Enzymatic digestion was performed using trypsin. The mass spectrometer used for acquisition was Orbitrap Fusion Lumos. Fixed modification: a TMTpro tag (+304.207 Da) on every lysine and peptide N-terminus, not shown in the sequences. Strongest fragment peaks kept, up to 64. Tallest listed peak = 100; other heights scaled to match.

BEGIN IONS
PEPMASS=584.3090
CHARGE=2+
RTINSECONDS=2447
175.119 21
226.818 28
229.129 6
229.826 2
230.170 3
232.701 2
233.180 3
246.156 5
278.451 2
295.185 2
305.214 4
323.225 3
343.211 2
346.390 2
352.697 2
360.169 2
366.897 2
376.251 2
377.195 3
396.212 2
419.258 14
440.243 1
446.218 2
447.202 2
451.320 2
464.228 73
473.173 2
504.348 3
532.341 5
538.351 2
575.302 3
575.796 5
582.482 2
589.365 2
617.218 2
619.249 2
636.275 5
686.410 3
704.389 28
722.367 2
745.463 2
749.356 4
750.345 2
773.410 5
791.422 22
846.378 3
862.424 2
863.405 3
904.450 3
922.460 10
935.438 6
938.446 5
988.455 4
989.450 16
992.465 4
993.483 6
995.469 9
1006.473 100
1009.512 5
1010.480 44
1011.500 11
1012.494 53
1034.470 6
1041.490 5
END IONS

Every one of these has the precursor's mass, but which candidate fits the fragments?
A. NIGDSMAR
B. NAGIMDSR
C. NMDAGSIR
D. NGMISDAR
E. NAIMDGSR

The answer is A, NIGDSMAR.

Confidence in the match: very high
Annotated peaks:
175.12 y1
229.13 y2-NH3
246.16 y2
305.21 intact tag
360.17 y3-NH3
377.20 y3
419.26 b1
446.22 y4-H2O
447.20 y4-NH3
464.23 y4
504.35 a2
532.34 b2
575.30 precursor-H2O++
575.80 precursor-NH3++
589.37 b3
619.25 y6-NH3
636.28 y6
704.39 b4
749.36 y7
773.41 b5-H2O
791.42 b5
904.45 b6-H2O
922.46 b6
993.48 b7